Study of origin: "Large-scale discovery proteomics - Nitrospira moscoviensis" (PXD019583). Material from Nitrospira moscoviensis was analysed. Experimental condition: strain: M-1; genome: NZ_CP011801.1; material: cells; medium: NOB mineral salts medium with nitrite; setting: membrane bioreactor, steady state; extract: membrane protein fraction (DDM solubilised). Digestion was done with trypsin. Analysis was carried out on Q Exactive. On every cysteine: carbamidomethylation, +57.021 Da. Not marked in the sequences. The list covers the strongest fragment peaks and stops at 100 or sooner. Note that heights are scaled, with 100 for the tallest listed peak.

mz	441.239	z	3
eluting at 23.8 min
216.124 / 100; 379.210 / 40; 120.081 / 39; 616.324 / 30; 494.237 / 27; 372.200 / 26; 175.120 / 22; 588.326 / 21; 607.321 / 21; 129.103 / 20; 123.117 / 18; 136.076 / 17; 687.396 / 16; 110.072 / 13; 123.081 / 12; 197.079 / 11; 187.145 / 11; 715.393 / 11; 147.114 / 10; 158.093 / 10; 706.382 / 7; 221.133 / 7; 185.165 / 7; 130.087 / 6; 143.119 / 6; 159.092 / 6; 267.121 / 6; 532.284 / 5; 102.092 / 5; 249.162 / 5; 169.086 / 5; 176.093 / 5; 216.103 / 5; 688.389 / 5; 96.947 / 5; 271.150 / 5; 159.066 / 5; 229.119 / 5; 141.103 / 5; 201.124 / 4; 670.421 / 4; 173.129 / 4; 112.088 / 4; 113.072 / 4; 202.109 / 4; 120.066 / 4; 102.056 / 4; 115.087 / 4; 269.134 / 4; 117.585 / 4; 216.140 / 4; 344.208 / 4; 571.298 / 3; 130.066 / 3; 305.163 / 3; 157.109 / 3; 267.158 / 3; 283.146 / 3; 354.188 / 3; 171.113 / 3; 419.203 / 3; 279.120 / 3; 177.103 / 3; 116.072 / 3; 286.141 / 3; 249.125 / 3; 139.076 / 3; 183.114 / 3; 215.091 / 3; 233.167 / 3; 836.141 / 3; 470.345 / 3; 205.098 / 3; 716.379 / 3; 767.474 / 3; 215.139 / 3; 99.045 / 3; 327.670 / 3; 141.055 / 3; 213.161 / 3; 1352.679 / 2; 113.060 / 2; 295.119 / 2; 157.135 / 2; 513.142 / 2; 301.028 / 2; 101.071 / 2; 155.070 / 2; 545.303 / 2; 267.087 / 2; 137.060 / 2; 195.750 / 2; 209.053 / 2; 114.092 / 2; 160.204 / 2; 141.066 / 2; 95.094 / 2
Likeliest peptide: RNTPFVLDGFR [firm]
Modifications: none
Matched intensity: 38%
Bonds covered: 7 of 10
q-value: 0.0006
Source protein: TonB-dependent receptor (NITMOv2_1614, A0A0K2GAR6)
Observed mass: 1320.695 Da
Order taken from the database: R1-N2, P4-F5, G9-F10
Fragment annotation: {"y1": 175.120, "y3": 379.210, "y4": 494.237, "y5": 607.321, "b2": 271.150, "b3": 372.200, "b5": 616.324, "b6": 715.393, "y1-H2O": 157.109, "y1-NH3": 158.093, "y2-NH3": 305.163, "b3-H2O": 354.188, "a3": 344.208, "a5": 588.326, "a6": 687.396, "LDG internal": 286.141, "immonium R-NH3": 112.088, "immonium F": 120.081}